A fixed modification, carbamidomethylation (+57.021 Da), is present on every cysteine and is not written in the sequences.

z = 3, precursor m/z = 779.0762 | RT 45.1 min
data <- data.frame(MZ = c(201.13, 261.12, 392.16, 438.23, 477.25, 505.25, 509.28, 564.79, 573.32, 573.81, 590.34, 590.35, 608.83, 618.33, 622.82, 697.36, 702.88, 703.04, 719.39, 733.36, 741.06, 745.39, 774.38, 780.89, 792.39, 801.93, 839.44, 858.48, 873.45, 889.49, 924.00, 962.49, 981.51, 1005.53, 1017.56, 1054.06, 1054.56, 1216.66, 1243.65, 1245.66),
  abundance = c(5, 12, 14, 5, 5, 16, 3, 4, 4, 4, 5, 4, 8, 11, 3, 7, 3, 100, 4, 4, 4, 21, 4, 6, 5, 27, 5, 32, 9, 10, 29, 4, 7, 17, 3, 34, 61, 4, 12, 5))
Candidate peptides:
1. DIPYMLISSVAQQGLTDLKDK (near certain)
PTMs: none | Share of listed intensity explained: 81% | Backbone bonds with an ion: 12 of 20 | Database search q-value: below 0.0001 | Measured neutral mass: 2334.207 Da
Fragment assignments:
201.13: a2
261.12: internal PY
392.16: internal PYM
505.25: internal IPYM
509.28: y9²⁺
564.79: y10-NH3²⁺
573.32: y10²⁺
608.83: y11²⁺
618.33: y5
703.04: y19³⁺
719.39: y6
733.36: b6
745.39: y14²⁺
801.93: y15²⁺
858.48: y16²⁺
889.49: y8
924.00: y17²⁺
1005.53: y18²⁺
1017.56: y9
1054.06: y19²⁺
1054.56: y19²⁺ isotope
1216.66: y11

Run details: The sample derives from Flavobacterium sp. F52. The proteins had been digested by trypsin. Measurements were performed with Orbitrap Fusion as the instrument.